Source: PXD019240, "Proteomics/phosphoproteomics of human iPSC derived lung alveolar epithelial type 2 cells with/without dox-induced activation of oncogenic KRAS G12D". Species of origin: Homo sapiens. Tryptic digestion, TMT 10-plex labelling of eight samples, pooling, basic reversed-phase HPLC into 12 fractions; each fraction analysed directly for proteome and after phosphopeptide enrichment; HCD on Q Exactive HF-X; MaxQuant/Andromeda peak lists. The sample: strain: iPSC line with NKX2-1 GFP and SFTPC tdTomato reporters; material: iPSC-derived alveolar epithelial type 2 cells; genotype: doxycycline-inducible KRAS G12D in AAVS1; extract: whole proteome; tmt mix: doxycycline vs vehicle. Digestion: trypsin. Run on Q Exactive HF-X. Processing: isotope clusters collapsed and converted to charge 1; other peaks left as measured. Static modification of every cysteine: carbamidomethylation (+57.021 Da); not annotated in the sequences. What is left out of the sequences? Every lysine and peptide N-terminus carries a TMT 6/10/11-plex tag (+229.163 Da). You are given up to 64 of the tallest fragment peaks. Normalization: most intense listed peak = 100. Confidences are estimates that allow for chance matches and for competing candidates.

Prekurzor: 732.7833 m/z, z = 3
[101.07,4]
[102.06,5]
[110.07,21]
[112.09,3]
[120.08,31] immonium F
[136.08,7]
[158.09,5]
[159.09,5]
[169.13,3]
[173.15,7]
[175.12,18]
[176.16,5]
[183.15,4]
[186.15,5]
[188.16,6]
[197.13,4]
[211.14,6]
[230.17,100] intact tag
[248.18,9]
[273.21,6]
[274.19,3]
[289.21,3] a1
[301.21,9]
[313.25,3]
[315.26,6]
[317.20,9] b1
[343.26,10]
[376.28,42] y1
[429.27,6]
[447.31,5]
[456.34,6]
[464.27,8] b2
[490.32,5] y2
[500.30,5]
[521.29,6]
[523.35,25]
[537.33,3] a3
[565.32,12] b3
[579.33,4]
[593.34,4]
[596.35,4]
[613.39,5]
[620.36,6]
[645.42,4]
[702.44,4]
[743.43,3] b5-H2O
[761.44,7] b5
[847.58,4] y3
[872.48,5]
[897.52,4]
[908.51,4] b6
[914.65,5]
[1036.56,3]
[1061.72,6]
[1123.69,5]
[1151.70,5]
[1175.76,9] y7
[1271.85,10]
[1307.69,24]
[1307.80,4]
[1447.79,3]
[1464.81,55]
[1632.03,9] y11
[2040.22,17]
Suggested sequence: SFTPVFLGSALKNK
Reliability: 99%
Monoisotopic mass: 2195.3287 Da; Precursor mass error: -0.3 ppm; Cleavages seen: 9 of 13; From protein: Elongation factor G, mitochondrial (GFM1, Q96RP9)